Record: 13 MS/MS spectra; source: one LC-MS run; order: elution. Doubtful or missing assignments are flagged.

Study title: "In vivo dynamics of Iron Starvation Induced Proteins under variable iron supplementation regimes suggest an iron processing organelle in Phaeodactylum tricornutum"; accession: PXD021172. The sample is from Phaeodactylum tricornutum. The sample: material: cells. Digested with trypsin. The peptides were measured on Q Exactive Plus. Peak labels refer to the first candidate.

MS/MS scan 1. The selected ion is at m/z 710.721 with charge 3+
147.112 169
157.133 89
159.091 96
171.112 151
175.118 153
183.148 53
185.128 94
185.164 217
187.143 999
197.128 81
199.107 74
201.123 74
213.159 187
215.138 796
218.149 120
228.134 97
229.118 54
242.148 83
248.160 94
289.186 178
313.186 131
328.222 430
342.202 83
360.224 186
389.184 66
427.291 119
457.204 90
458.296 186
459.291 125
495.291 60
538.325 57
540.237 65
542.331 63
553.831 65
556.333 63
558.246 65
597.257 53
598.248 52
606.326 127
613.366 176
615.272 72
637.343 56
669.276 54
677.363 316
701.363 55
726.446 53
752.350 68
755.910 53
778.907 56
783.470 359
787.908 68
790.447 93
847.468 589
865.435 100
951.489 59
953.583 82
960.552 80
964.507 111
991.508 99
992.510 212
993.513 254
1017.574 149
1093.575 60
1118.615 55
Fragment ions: {"187.14": "a2", "215.14": "b2", "847.47": "y9", "328.22": "b3", "783.47": "y9-CH4SO", "677.36": "y7", "185.16": "internal LV-CO", "213.16": "internal LV", "360.22": "y4", "289.19": "y3", "613.37": "y7-CH4SO", "147.11": "y1", "171.11": "internal GI", "1017.57": "y11", "313.19": "internal VAAA", "606.33": "y6", "459.29": "y5", "218.15": "y2", "427.29": "b4", "228.13": "internal GIG", "185.13": "internal LA", "790.45": "y8", "457.20": "internal PTSGN", "157.13": "internal LA-CO", "242.15": "internal GLA", "342.20": "internal LVE", "197.13": "b2-H2O", "960.55": "y10", "199.11": "internal PT", "201.12": "y2-NH3", "787.91": "y17++", "389.18": "internal GLAM[+15.9949]", "558.25": "internal PTSGNT", "556.33": "b5", "542.33": "y6-CH4SO", "538.33": "b5-H2O", "778.91": "y17-H2O++", "1118.62": "y12", "229.12": "internal VE", "726.45": "y8-CH4SO", "755.91": "y17-CH4SO++"}
Assignment: TILVEPTSGNTGIGLAM[+15.9949]VAAAK
Assignment confidence: 99%
Other possibilities: -
Modified residues: oxidation on M17
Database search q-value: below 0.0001
Source protein: Tryptophan synthase beta chain-like PALP domain-containing protein (PTTT1_LOCUS30265, A0A8J9T8I4)
Protein's organism: Phaeodactylum tricornutum

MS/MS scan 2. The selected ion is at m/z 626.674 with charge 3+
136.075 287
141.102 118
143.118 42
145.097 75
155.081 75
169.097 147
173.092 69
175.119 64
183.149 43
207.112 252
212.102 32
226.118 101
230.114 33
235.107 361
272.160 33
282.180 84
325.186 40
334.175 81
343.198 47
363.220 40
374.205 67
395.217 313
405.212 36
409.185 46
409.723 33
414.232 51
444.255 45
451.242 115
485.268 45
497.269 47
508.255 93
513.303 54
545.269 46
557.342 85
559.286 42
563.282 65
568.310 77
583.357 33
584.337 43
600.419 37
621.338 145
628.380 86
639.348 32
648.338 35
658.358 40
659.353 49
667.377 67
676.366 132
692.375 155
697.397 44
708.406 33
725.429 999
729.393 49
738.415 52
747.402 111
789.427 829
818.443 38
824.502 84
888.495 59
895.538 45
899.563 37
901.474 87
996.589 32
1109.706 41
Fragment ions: {"725.43": "y7-CH4SO", "789.43": "y7", "235.11": "b2", "395.22": "y7++", "136.08": "imm(Y)", "207.11": "a2", "692.38": "y6", "169.10": "internal PA", "621.34": "y5", "676.37": "b7", "141.10": "internal PA-CO", "747.40": "b8", "508.26": "y4", "901.47": "b10-H2O", "628.38": "y6-CH4SO", "557.34": "y5-CH4SO", "282.18": "internal PAL", "824.50": "y8-CH4SO", "334.18": "b3", "145.10": "internal AT-CO", "155.08": "internal AT-H2O", "173.09": "internal AT", "563.28": "b6", "175.12": "y1", "888.50": "y8", "729.39": "b8-H2O", "343.20": "internal ASAL", "409.19": "y3", "545.27": "b6-H2O", "444.26": "y4-CH4SO", "895.54": "y9-CH4SO", "363.22": "y7-CH4SO++", "658.36": "b7-H2O", "818.44": "b9", "405.21": "b4", "230.11": "internal ASA", "272.16": "internal SAL", "212.10": "internal ASA-H2O"}
Assignment: YAVASALAATAVPALVM[+15.9949]SR
Assignment confidence: 99%
Other possibilities: -
Modified residues: oxidation on M17
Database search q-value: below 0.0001

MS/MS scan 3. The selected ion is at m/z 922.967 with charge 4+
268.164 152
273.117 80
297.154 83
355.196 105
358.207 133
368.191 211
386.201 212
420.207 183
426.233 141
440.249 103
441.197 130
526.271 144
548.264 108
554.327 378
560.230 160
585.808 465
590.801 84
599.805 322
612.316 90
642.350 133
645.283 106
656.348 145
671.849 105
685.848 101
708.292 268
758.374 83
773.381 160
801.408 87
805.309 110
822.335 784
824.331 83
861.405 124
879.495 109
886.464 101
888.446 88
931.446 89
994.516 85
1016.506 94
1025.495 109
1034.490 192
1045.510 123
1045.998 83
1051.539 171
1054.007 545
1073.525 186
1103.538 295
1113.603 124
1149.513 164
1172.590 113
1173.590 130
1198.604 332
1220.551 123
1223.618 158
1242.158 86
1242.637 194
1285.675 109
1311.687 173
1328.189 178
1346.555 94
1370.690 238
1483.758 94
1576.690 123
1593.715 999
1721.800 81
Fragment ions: {"1593.72": "y14", "822.34": "y7", "1054.01": "y20++", "554.33": "internal PGLSAK", "1103.54": "y21++", "708.29": "y6", "1370.69": "b14", "1034.49": "y9", "420.21": "y4", "1328.19": "b27++", "1149.51": "y10", "560.23": "internal PEFAD", "1223.62": "b13", "268.16": "internal PGL", "426.23": "internal PGLSA", "441.20": "internal PDID", "861.41": "y15++", "1220.55": "y11", "1576.69": "y14-NH3", "805.31": "y7-NH3", "1025.50": "y19++", "548.26": "y5", "645.28": "internal PDIDGF", "355.20": "b8-NH3++", "440.25": "b5", "685.85": "b14++", "1483.76": "b15", "612.32": "b13++", "994.52": "b30+++", "1721.80": "y15", "273.12": "internal GGAS"}
Assignment: TAPGLSAKPDIDGFLVGGASLKPEFADIVNC[+57.0215]QGDTK
Assignment confidence: 90%
Other possibilities: -
Modified residues: carbamidomethylation on C31
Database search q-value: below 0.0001
Source protein: Triosephosphate isomerase/glyceraldehyde-3-phosphate dehydrogenase (TPI-GapC3, Q9LE93)
Protein's organism: Phaeodactylum tricornutum

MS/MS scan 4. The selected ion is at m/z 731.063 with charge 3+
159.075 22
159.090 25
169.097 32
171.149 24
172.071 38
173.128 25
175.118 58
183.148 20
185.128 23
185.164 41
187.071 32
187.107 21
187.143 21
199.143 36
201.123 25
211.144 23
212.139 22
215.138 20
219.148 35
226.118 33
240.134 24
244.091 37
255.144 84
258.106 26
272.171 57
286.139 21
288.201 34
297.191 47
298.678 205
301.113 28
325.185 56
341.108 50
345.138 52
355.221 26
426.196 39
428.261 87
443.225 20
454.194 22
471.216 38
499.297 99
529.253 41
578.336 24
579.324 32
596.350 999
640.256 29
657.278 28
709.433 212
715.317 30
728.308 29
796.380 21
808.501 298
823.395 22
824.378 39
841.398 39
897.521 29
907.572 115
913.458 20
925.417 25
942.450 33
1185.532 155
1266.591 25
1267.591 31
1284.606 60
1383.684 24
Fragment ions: {"596.35": "y6", "808.50": "y8", "709.43": "y7", "298.68": "y6++", "1185.53": "b13", "907.57": "y9", "499.30": "y5", "428.26": "y4", "255.14": "y2-NH3", "1284.61": "b14", "175.12": "y1", "272.17": "y2", "325.19": "internal PAGV", "345.14": "internal TGAD", "341.11": "b4-NH3", "841.40": "b9", "824.38": "b9-NH3", "172.07": "b2", "471.22": "b5", "244.09": "internal NE", "199.14": "internal VV", "942.45": "b10", "226.12": "internal PAG", "579.32": "y6-NH3", "169.10": "internal PA", "187.07": "internal EG", "1267.59": "b14-NH3", "640.26": "b7-NH3", "657.28": "b7", "301.11": "b3", "355.22": "y7++", "258.11": "internal GEA", "1266.59": "b14-H2O", "925.42": "b10-NH3", "171.15": "internal VV-CO", "1383.68": "b15", "211.14": "internal IP", "185.13": "internal AL", "159.08": "internal TG", "454.19": "b5-NH3", "823.40": "b9-H2O", "187.14": "internal LT-CO", "286.14": "internal ADV", "443.23": "a5", "215.14": "internal LT", "183.15": "internal IP-CO"}
Assignment: GNEGLGEALTGADVVVIPAGVPR
Assignment confidence: 99%
Other possibilities: -
Modified residues: none
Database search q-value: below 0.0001
Source protein: malate dehydrogenase (PTTT1_LOCUS33336, A0A8J9SQU9)
Protein's organism: Phaeodactylum tricornutum

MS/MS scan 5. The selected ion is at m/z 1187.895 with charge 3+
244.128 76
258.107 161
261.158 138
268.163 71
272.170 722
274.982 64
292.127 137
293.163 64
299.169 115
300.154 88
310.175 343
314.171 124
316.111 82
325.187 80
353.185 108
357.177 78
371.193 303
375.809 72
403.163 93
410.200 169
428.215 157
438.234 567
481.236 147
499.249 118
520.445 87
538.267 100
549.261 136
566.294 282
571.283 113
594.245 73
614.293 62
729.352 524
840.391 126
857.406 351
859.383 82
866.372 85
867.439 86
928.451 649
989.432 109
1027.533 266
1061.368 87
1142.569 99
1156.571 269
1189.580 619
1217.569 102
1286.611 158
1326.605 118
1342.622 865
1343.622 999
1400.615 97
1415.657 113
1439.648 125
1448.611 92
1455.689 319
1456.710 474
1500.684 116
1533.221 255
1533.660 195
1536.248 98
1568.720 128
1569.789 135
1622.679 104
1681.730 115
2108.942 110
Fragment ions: {"1343.62": "y12 isotope", "1342.62": "y12", "928.45": "y8", "438.23": "y4", "729.35": "y6", "857.41": "y7", "310.18": "y2", "1455.69": "y13", "566.29": "y5", "1156.57": "y10", "1027.53": "y9", "410.20": "b4-H2O", "428.22": "b4", "481.24": "b5-H2O", "261.16": "internal FI", "292.13": "internal QY", "549.26": "y5-NH3", "840.39": "y7-NH3", "314.17": "b3", "499.25": "b5", "299.17": "internal AIN", "538.27": "b6-H2O", "1142.57": "y20-H2O++", "300.15": "internal IGE", "316.11": "internal GEE", "357.18": "internal AGID"}
Assignment: EAINAGIDEEM[+15.9949]ARDESVFIIGEEVAQYQGAYK
Assignment confidence: 90%
Other possibilities: -
Modified residues: oxidation on M11
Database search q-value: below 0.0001
Source protein: Pyruvate dehydrogenase E1 component subunit beta (PTTT1_LOCUS12162, A0A8J9T1Q3)
Protein's organism: Phaeodactylum tricornutum

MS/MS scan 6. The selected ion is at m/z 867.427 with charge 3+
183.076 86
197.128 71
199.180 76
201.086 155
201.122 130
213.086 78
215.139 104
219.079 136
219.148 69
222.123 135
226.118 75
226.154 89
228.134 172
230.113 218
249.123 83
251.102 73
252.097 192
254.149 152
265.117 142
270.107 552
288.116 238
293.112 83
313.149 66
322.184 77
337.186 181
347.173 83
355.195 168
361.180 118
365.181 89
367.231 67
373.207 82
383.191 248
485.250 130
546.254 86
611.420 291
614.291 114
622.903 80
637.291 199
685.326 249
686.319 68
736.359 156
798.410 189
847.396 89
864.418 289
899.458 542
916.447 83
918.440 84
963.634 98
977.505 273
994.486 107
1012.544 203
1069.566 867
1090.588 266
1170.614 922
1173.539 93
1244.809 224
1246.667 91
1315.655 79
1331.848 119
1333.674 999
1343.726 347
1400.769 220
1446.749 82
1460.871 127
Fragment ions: {"1343.73": "y12", "864.42": "y7", "977.51": "y8", "1090.59": "y9", "230.11": "b2", "637.29": "y5", "736.36": "y6", "361.18": "y3", "1246.67": "y11", "847.40": "y7-NH3", "213.09": "b2-NH3", "313.15": "b3-H2O"}
Assignment: TQTFSTYADNQPGVLIQVFEGER
Assignment confidence: 90%
Other possibilities: -
Modified residues: none
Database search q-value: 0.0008
Source protein: Protein heat shock protein Hsp70 (HSP70A, B7FQ84)
Protein's organism: Phaeodactylum tricornutum

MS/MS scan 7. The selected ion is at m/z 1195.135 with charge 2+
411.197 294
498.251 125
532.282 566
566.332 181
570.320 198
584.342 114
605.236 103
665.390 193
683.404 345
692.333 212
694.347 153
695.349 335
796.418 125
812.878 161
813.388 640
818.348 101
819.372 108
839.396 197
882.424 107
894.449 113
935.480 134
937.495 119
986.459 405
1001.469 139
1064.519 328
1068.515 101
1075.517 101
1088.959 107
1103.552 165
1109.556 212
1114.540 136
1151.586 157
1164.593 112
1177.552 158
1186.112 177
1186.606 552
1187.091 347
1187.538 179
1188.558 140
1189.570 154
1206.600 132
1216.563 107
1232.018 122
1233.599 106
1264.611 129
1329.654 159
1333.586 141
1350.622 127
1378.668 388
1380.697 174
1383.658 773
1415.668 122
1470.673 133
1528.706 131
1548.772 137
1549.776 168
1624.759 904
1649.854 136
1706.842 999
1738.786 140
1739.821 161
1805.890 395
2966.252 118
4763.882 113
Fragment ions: {"1706.84": "y17", "1186.61": "prec-NH3++", "1805.89": "y18", "1378.67": "y13", "683.40": "b8", "1064.52": "y10", "665.39": "b8-H2O", "566.33": "b7-H2O", "1186.11": "prec-H2O++", "1549.78": "y15 isotope", "1548.77": "y15", "1649.85": "y16", "935.48": "y9", "1264.61": "y12", "584.34": "b7", "894.45": "y18-H2O++"}
Assignment: LALGGTAVGTGLNTVEGFAEEIAAK
Assignment confidence: 90%
Other possibilities: -
Modified residues: none
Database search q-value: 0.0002
Source protein: fumarate hydratase (Fum, B7G0H8)
Protein's organism: Phaeodactylum tricornutum

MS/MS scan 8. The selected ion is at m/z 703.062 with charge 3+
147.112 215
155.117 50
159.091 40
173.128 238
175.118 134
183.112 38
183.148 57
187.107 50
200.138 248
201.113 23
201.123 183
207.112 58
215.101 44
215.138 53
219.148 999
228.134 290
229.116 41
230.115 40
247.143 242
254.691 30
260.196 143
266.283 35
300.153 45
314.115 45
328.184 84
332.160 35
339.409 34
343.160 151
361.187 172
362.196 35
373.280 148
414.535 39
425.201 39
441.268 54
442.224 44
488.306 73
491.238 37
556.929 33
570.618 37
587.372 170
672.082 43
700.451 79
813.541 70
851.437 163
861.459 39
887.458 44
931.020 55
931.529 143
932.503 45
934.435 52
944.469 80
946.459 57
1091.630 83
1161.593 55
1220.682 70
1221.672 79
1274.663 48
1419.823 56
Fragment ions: {"219.15": "a2", "228.13": "internal NL", "200.14": "internal AK", "247.14": "b2", "147.11": "y1", "201.12": "internal LD-CO", "361.19": "b3", "587.37": "y5", "343.16": "internal NLD", "373.28": "y3", "260.20": "y2", "328.18": "internal LDV", "1091.63": "y9", "700.45": "y6", "488.31": "y4", "1220.68": "y10", "813.54": "y7", "1419.82": "y12", "931.02": "y16++", "1161.59": "b10-H2O", "441.27": "internal DLLV", "187.11": "internal DV-CO", "215.10": "internal DV", "229.12": "internal LD"}
Assignment: FVNLDVAKEYDLLVDLIK
Assignment confidence: 99%
Other possibilities: -
Modified residues: none
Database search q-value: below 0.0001
Source protein: NAD-dependent epimerase/dehydratase domain-containing protein (PTTT1_LOCUS6303, A0A8J9S0J9)
Protein's organism: Phaeodactylum tricornutum

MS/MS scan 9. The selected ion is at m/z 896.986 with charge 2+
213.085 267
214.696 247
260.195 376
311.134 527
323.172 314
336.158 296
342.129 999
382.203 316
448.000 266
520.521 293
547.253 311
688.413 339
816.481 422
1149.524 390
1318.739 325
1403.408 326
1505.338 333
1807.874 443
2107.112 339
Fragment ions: {"311.13": "b3-NH3", "816.48": "y7", "260.20": "y2", "688.41": "y6", "1318.74": "y11"}
Assignment: QAQFQNFLQSLLDLK
Assignment confidence: 90%
Other possibilities: -
Modified residues: none
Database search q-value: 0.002
Source protein: Uncharacterized protein (PTTT1_LOCUS22946, A0A8J9SW11)
Protein's organism: Phaeodactylum tricornutum

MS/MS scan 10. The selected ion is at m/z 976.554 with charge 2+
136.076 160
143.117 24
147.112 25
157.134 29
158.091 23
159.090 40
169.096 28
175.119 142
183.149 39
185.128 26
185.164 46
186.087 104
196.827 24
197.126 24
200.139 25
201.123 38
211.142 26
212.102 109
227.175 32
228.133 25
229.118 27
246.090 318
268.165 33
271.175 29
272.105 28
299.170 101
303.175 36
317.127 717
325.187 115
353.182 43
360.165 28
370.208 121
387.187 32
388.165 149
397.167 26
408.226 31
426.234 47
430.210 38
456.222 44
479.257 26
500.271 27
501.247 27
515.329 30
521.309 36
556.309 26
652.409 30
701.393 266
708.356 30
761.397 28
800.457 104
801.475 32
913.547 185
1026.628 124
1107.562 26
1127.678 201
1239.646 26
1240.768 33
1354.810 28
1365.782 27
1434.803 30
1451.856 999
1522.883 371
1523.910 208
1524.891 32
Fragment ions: {"1451.86": "y14", "317.13": "b3", "1522.88": "y15", "246.09": "b2", "701.39": "y7", "1127.68": "y11", "913.55": "y9", "175.12": "y1", "1026.63": "y10", "370.21": "internal NAIA", "325.19": "internal PNL", "212.10": "internal PN", "800.46": "y8", "186.09": "internal NA", "299.17": "internal NAI", "426.23": "internal PNLT", "430.21": "b4", "303.18": "y3", "1240.77": "y12", "227.18": "internal IL", "515.33": "y5", "157.13": "internal AI-CO", "169.10": "internal AP", "1354.81": "y13", "501.25": "b5", "185.13": "internal AI", "200.14": "internal NL-CO", "228.13": "internal NL", "158.09": "y1-NH3"}
Assignment: MNAIAPNLTILVGELVGAR
Assignment confidence: 99%
Other possibilities: -
Modified residues: none
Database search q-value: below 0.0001
Source protein: Nop domain-containing protein (PHATRDRAFT_19552, B7FW92)
Protein's organism: Phaeodactylum tricornutum

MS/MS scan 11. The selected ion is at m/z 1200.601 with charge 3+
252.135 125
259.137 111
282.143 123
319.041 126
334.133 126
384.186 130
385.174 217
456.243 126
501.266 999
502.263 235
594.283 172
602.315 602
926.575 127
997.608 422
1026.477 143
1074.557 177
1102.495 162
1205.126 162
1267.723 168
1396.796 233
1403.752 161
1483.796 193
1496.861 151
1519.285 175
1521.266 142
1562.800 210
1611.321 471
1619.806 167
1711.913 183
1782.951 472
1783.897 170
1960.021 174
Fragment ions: {"1782.95": "y17", "997.61": "y9", "1396.80": "y13", "1711.91": "y16", "1267.72": "y12", "1102.50": "b20++", "926.58": "y8"}
Assignment: TDYPSAC[+57.0215]NAMETLLLHADTVENGVALNVLQALR
Assignment confidence: 60%
Other possibilities: -

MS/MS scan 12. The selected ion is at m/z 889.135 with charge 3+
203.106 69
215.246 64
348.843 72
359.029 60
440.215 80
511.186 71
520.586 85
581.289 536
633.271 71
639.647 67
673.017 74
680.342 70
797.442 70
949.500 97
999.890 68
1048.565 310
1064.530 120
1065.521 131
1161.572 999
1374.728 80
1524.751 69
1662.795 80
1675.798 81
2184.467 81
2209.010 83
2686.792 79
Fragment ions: {"1161.57": "y11", "581.29": "y11++", "1048.57": "b11", "1064.53": "y10", "949.50": "b10", "440.22": "internal PGGLD", "680.34": "y6"}
Assignment: LGPGGLDPLEVIETLPPGMVAAFESR
Assignment confidence: 60%
Other possibilities: -

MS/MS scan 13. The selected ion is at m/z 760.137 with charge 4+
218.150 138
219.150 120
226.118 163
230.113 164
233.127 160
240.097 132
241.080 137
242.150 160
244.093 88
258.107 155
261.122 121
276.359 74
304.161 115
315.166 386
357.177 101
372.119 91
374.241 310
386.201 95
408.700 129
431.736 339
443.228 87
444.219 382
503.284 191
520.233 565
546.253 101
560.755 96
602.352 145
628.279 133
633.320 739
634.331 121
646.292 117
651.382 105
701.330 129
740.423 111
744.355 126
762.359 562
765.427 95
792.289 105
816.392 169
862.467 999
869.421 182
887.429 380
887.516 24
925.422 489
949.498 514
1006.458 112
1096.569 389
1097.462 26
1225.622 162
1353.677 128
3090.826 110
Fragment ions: {"862.47": "y8", "949.50": "y9", "1096.57": "y10", "315.17": "b3", "887.43": "b9", "431.74": "y8++", "374.24": "y4", "503.28": "y5", "869.42": "b9-H2O", "816.39": "b8", "230.11": "internal QE-CO", "1225.62": "y11", "242.15": "internal AVA", "233.13": "internal PY-CO", "258.11": "internal QE", "602.35": "y6", "218.15": "y2", "628.28": "b6-H2O", "240.10": "internal QE-H2O", "1353.68": "y12", "261.12": "internal PY", "646.29": "b6", "546.25": "internal PYVEG", "357.18": "internal VQE"}
Assignment: SVQEMAVAALAATAVAAEQEFSPYVEGVAK
Assignment confidence: 90%
Other possibilities: -
Modified residues: none
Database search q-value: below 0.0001
Source protein: Importin subunit beta-1/Transportin-1-like TPR repeats domain-containing protein (PTTT1_LOCUS33921, A0A8J9SD51)
Protein's organism: Phaeodactylum tricornutum